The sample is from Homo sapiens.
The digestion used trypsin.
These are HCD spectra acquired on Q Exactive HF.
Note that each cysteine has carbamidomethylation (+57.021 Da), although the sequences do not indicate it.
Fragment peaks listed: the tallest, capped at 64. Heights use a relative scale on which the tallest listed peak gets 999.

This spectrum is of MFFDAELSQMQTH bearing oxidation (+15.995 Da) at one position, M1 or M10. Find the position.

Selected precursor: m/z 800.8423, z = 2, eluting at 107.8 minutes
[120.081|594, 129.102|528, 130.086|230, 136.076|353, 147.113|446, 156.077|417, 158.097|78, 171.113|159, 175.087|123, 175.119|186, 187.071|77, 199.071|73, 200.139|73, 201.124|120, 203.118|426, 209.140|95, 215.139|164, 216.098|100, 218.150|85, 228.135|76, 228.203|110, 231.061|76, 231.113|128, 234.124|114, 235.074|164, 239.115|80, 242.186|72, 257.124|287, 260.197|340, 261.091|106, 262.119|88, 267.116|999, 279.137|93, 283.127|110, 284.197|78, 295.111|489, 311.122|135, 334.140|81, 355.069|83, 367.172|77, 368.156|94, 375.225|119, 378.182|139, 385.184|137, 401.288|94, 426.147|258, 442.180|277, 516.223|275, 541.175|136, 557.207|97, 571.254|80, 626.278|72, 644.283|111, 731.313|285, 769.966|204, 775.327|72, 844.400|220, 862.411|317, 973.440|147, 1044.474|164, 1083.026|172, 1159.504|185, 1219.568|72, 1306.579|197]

A fit to b2 at 295.111, b3 at 442.180 and y6 at 731.313 is obtained with M1 and not with M10. The answer is M1, corresponding to M[+15.9949]FFDAELSQMQTH.

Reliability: 99%
Annotated peaks: 267.116 a2; 120.081 immonium F; 295.111 b2; 156.077 y1; 257.124 y2; 731.313 y6; 442.180 b3; 516.223 y4; 844.400 y7; 1306.579 y11; 1159.504 y10; 1044.474 y9; 973.440 y8; 378.182 b3-CH4SO; 385.184 y3; 231.113 b2-CH4SO; 201.124 int(LS); 644.283 y5; 216.098 int(SQ); 557.207 b4; 368.156 y3-NH3; 334.140 int(FDA); 571.254 y10-H2O(2+); 239.115 y2-H2O; 187.071 int(DA); 367.172 y3-H2O